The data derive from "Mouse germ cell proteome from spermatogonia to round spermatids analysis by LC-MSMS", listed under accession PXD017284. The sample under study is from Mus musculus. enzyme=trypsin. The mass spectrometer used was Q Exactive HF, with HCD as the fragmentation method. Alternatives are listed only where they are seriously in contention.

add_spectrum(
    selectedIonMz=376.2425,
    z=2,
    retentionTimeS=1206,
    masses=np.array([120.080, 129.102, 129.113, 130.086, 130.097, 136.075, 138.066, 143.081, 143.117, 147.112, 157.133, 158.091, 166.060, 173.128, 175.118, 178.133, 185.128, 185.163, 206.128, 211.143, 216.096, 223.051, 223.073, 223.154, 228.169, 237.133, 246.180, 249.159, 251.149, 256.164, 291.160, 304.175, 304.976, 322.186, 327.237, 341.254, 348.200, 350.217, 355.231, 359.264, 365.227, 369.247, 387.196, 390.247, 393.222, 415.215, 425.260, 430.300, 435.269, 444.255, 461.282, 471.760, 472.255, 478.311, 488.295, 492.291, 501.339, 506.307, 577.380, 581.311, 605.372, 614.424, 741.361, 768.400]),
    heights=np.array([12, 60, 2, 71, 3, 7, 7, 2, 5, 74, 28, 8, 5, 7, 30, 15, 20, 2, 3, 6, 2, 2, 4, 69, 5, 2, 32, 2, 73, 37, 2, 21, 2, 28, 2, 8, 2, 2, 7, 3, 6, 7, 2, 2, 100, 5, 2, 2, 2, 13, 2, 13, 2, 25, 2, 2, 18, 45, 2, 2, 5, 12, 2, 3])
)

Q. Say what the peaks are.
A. b4 393.222 | y1 147.112 | b2 251.149 | y1-17 130.086 | a2 223.154 | y1-18 129.102 | b5 506.307 | int LAA 256.164 | y2 246.180 | int LA-28 157.133 | b3 322.186 | a5 478.311 | b3-18 304.175 | int LA 185.128 | y5 501.339 | y6 614.424 | y3-18 341.254 | int LAAI 369.247 | int AAIV 355.231 | a4 365.227 | b6 605.372 | y2-18 228.169 | y3 359.264 | b5-18 488.295 | a6 577.380 | y4 430.300 | int AA 143.081

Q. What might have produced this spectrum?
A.
#1 HLAAIVK (99%)

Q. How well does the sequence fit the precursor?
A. -6.3 ppm, based on a calculated m/z of 376.2449.

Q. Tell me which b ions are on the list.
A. b2, b3, b4, b5 and b6.

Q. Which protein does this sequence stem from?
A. Tripartite motif-containing protein 6 (Trim6, Q8BGE7), residues 73 to 79.

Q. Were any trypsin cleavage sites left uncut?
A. It has none.